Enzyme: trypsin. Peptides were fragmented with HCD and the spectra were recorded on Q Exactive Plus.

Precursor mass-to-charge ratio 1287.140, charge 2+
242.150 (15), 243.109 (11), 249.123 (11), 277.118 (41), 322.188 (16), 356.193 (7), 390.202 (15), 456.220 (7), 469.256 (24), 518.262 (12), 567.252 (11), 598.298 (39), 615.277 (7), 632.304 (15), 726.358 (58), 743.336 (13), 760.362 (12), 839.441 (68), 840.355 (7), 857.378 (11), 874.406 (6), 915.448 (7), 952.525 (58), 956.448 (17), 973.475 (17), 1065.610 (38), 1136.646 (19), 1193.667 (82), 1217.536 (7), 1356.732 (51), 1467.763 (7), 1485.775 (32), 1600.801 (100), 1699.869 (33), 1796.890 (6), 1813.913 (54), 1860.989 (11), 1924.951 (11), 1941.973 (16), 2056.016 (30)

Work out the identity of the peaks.
242.150,int LQ
243.109,int QN
249.123,a2
277.118,b2
322.188,y2
356.193,int LQN
390.202,b3
456.220,int NQNV
469.256,y3
518.262,b4
598.298,y4
615.277,b5-NH3
632.304,b5
726.358,y5
743.336,b6-NH3
760.362,b6
839.441,y6
857.378,b7-NH3
874.406,b7
952.525,y7
956.448,b8-NH3
973.475,b8
1065.610,y8
1136.646,y9
1193.667,y10
1217.536,b10
1356.732,y11
1467.763,y12-H2O
1485.775,y12
1600.801,y13
1699.869,y14
1796.890,y15-NH3
1813.913,y15
1924.951,y16-NH3
1941.973,y16
2056.016,y17

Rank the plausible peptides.
  FELQNQNVDEYGALLLQEFFR (near certain)

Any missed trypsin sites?
No missed cleavages.

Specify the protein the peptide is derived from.
MIP04818p (CG14786-RA, C3KGM3), residues 389 to 409 (not unique: other genes encoding it, 1).

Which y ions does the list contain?
y2, y3, y4, y5, y6, y7, y8, y9, y10, y11, y12, y13, y14, y15, y16 and y17.